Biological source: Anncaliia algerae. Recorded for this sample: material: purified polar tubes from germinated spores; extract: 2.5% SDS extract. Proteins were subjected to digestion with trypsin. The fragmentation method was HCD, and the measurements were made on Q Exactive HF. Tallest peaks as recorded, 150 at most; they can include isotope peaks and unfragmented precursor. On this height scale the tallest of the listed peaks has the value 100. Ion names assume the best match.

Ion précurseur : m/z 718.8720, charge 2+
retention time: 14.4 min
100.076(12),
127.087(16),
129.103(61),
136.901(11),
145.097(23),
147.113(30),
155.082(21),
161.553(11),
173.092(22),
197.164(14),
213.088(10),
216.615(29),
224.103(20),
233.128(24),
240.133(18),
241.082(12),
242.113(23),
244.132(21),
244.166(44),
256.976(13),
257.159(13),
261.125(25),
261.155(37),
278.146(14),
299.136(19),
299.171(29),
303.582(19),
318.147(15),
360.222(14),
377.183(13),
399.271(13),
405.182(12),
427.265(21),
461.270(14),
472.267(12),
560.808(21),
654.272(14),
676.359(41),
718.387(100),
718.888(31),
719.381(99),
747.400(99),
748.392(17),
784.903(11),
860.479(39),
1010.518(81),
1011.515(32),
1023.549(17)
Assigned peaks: y1-18 (129.103), a2 (145.097), y1 (147.113), b2-18 (155.082), b2 (173.092), internal PY-28 (233.128), b3-18 (242.113), y2-17 (244.132), internal PY (261.125), y2 (261.155), b4-18 (299.136), internal GPY (318.147), y3 (360.222), y4 (461.270), y10^2 (560.808), y6 (676.359), y7 (747.400), y8 (860.479), y9 (1023.549)
Peptide: ATSGPYIASQTVNK (99%)
Modified residues: none
Calculated monoisotopic mass: 1435.7307 Da
Mass error: -0.9 ppm
Bond coverage: 10 of 13
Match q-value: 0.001
From protein: Proteasome subunit beta (H312_01437, A0A059F1U6)
Organism: Anncaliia algerae
Neutral mass: 1435.729 Da
Stretches of unproven order: A1-T2, S3-G4, S9-Q10